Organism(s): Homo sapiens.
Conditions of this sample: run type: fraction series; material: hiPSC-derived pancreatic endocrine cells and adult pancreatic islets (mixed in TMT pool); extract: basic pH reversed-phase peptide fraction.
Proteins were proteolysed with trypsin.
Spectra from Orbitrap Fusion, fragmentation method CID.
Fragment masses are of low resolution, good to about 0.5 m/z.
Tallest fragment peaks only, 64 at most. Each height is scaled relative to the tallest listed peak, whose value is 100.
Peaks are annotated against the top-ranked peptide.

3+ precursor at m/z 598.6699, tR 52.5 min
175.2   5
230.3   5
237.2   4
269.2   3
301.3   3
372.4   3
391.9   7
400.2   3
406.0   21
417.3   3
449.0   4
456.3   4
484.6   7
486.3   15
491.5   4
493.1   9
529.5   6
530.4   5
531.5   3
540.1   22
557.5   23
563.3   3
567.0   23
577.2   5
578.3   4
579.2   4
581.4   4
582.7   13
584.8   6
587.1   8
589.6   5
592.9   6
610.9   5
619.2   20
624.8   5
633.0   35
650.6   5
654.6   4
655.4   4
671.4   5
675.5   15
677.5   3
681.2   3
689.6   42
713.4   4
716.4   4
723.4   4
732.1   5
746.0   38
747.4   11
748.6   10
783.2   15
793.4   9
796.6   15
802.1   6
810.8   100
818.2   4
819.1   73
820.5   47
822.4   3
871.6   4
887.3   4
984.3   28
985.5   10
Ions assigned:
175.2  y1+
301.3  b1+
372.4  b2+
406.0  b6++
417.3  y3+
486.3  b3+
493.1  y8++
540.1  b9++
557.5  b4+
633.0  b10++
654.6  b5+
689.6  b11++
716.4  y5+
746.0  b12++
747.4  y13++
793.4  b6-NH3+
810.8  b13++ or b6+
Candidates:
#1 (tmt)-AANAPRPGNWILER 99%
Chemical formula: C77[13C]4H129N24[15N]O21
Theoretical neutral mass: 1792.9899 Da
Precursor error: -1.2 ppm
Matched intensity: 45%
Backbone bonds with an ion: 11 of 13
Organism: Homo sapiens